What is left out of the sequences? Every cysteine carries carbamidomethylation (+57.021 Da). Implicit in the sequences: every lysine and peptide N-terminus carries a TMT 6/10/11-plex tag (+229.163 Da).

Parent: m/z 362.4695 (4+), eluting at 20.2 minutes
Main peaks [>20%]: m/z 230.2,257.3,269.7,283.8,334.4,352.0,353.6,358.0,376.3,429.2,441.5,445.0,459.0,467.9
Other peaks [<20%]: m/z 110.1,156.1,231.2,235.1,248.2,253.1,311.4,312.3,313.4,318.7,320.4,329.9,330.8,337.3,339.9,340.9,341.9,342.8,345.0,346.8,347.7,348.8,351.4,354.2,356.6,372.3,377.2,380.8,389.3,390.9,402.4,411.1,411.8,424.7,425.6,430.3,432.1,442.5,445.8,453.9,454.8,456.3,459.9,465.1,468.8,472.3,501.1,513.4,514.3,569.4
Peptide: AAGHTGPLHK
Chance of being right: 95%
Monoisotopic mass: 1445.8509 Da; Precursor error: -1.4 ppm; Cleavages seen: 6 of 9; Protein: Angiotensin-converting enzyme (Ace, P09470); Location: 1150-1159; Observed mass: 1445.849 Da; Order not shown by the fragments: A1-A2, G6-L8
Matched peaks:
| m/z | ion |
|---|---|
| 110.1 | H immonium |
| 257.3 | y2^2+ |
| 283.8 | b4^2+ |
| 334.4 | b5^2+ |
| 372.3 | b2 |
| 376.3 | y1 |
| 377.2 | y1 isotope |
| 390.9 | y5^2+ |
| 429.2 | b3 |
| 430.3 | b3 isotope |
| 441.5 | y6^2+ |
| 459.0 | b8-18^2+ |
| 467.9 | b8^2+ |
| 513.4 | y2 |
| 514.3 | y2 isotope |

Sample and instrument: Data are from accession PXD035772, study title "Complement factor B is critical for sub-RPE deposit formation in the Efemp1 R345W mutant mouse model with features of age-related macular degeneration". The analysed material came from Mus musculus. Peptides were produced with trypsin as the protease. Spectra were acquired by CID fragmentation; the instrument was Orbitrap Fusion Lumos. Fragment masses are of low resolution, good to about 0.5 m/z.